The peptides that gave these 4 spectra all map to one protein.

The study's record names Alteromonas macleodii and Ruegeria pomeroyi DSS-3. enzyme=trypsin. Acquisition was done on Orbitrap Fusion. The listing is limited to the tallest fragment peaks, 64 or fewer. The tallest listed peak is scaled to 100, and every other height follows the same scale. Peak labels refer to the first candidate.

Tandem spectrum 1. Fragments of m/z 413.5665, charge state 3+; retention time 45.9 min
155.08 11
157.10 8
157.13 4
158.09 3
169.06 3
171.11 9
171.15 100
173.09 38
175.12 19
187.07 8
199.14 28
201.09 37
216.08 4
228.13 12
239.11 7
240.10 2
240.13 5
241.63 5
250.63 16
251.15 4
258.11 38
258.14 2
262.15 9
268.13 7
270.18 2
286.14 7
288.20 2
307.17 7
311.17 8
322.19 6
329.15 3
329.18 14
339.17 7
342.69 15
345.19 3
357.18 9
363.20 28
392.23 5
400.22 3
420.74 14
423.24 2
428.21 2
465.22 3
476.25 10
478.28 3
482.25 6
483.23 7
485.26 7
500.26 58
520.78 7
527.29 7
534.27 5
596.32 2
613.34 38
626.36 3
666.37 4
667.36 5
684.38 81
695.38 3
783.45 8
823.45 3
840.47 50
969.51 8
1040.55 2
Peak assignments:
157.10: int GV
158.09: y1-17
169.06: int EG-18
171.11: int VA
171.15: a2
173.09: int AE-28
175.12: y1
187.07: int EG
199.14: b2
201.09: int AE
228.13: int GVA
239.11: int HT
240.10: int AEG-18
241.63: y4-18^2+
250.63: y4^2+
251.15: int LH
258.11: int AEG
262.15: y2
268.13: int EGV-18
270.18: b3
286.14: int EGV
307.17: y5^2+
322.19: int ALH
342.69: y6^2+
345.19: y3-18
357.18: int VAEG
363.20: y3
392.23: y7^2+
420.74: y8^2+
423.24: int ALHT
476.25: y9-18^2+
482.25: y4-18
483.23: y4-17
485.26: y9^2+
500.26: y4
520.78: y10^2+
596.32: y5-17
613.34: y5
666.37: y6-18
667.36: y6-17
684.38: y6
783.45: y7
823.45: y8-17
840.47: y8
969.51: y9
1040.55: y10
Candidate peptides:
1. VVAEGVALHTSR	0.99

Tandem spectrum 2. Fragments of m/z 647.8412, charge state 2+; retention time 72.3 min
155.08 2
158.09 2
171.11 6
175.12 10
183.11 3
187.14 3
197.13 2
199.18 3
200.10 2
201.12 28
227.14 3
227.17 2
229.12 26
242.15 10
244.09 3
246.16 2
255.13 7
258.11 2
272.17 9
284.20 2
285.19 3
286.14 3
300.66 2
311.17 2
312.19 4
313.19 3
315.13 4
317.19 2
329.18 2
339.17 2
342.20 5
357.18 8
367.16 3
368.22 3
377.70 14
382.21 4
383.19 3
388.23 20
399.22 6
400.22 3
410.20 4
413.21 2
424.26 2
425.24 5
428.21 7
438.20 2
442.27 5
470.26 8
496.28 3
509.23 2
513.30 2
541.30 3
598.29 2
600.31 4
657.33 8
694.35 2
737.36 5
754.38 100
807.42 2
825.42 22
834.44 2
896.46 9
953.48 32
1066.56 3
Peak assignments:
155.08: int PG
158.09: y1-17
171.11: int LG
175.12: y1
199.18: int LL-28
200.10: int GAA
201.12: a2
227.17: int LL
229.12: b2
242.15: int LGA
246.16: y2
258.11: int DAA
284.20: int LLG
313.19: int LGAA
317.19: y3
342.20: b3
367.16: int PGPD
377.70: y8^2+
388.23: y4
399.22: b4
413.21: y9^2+
438.20: int PGPDA
442.27: a5
470.26: b5
509.23: int PGPDAA
513.30: a6
541.30: b6
600.31: y6
657.33: y7
737.36: y8-17
754.38: y8
825.42: y9
896.46: y10
953.48: y11
1066.56: y12
Candidate peptides:
1. DLLGAAPGPDAAAR	0.99

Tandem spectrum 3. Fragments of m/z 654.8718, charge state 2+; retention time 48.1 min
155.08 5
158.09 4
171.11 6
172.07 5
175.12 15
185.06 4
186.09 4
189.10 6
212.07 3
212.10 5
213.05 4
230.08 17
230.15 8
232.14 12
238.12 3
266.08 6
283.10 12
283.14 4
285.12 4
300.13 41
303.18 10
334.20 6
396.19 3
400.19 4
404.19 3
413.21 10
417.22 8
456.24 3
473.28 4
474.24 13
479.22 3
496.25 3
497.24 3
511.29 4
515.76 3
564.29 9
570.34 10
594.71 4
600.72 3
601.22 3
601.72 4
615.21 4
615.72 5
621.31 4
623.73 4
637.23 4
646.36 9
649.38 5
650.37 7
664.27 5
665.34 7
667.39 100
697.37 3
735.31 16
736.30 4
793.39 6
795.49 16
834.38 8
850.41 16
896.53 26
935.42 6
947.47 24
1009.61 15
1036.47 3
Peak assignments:
155.08: int PG
158.09: y1-17
172.07: b2
175.12: y1
186.09: int GQ
230.15: int TK
232.14: y2
283.10: b3-17
300.13: b3
334.20: y7^2+
396.19: b4-17
413.21: b4
473.28: y5
496.25: b5-18
570.34: y6
646.36: p-17^2+
650.37: y7-17
667.39: y7
795.49: y8
896.53: y9
1009.61: y10
Candidate peptides:
1. NGQLTKPPGALGR	0.99
Likely co-fragmented peptide: VATTTVAMEGDGR (2+), giving b2 171.11, y4 404.19, y6 664.27, y7 735.31, y8 834.38, y9 935.42, y10 1036.47

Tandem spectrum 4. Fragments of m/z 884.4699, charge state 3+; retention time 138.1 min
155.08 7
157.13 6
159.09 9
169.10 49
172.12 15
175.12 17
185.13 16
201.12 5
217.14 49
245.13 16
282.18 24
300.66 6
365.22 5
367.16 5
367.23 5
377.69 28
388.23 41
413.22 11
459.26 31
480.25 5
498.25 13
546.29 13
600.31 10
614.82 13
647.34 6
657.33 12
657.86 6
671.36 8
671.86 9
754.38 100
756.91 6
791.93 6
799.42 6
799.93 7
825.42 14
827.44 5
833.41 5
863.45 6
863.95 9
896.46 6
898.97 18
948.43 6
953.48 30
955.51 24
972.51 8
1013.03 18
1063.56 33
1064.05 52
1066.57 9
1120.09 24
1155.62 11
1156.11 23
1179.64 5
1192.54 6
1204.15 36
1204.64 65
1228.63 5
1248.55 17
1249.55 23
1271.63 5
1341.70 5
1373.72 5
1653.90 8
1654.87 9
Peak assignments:
155.08: int PG
169.10: int PA
175.12: y1
217.14: a2
245.13: b2
282.18: int LPA
300.66: y6^2+
367.16: int PGPD
377.69: y8^2+
388.23: y4
413.22: b4
498.25: int PALTD
600.31: y6
657.33: y7
754.38: y8
799.42: y16^2+
799.93: y16^2+ isotope
825.42: y9
863.45: y17^2+
863.95: y17^2+ isotope
896.46: y10
898.97: y18^2+
953.48: y11
955.51: y19^2+
1013.03: y20^2+
1063.56: y21^2+
1064.05: y21^2+ isotope
1066.57: y12
1120.09: y22^2+
1155.62: y23^2+
1156.11: y23^2+ isotope
1179.64: y13
1204.15: y24^2+
1204.64: y24^2+ isotope
Candidate peptides:
1. MLPALTDLAQFRDLLGAAPGPDAAAR	0.99
Likely co-fragmented peptide: IAVSLAEGTQMNAIGGADDWTSPGGTK (3+), giving b2 185.13, y5 459.26, y6 546.29, y7 647.34, y8 833.41, y9 948.43, y13 1248.55

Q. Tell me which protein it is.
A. Nicotinate-nucleotide--dimethylbenzimidazole phosphoribosyltransferase (cobT, Q5LTJ1, Ruegeria pomeroyi).

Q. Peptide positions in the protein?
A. MLPALTDLAQFRDLLGAAPGPDAAAR (1-26), DLLGAAPGPDAAAR (13-26), NGQLTKPPGALGR (33-45), VVAEGVALHTSR (205-216).

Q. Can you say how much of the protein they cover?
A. Of the 336 residues in the protein, the peptides cover 51, or 15%.